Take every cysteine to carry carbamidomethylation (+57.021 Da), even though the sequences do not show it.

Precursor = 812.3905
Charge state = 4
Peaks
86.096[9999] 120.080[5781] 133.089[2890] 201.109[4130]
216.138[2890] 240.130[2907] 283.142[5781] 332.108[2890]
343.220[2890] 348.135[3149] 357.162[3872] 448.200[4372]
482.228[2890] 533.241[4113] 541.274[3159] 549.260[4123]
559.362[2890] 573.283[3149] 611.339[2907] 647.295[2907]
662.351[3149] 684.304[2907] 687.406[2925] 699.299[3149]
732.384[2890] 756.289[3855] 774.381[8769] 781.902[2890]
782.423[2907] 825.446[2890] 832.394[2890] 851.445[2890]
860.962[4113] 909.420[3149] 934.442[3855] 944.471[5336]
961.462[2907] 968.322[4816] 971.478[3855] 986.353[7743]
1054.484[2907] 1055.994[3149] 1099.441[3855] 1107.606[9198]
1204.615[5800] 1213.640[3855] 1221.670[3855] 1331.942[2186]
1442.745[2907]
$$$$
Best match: YFTNETDDIANLEASVLENPSHVQLWLK
Estimated confidence: tentative
Neutral mass: 3245.533 Da
Peaks accounted for: {"y4": 559.362, "y5": 687.406, "y9": 1107.606, "y10": 1221.670, "y10 2+": 611.339, "y12 2+": 732.384, "y14 2+": 825.446, "y15 2+": 860.962, "b8": 986.353, "b9": 1099.441, "y10-NH3": 1204.615, "a2": 283.142, "internal TDD": 332.108, "internal PSHVQL": 662.351, "imm. L/I": 86.096, "imm. F": 120.080}

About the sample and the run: The biological source of the sample is Homo sapiens. Experimental condition: strain: 201B7 induced pluripotent stem cell line (passage 32); material: cell lysate tryptic digest. Proteins were digested with trypsin. The instrument in this experiment was TripleTOF 5600.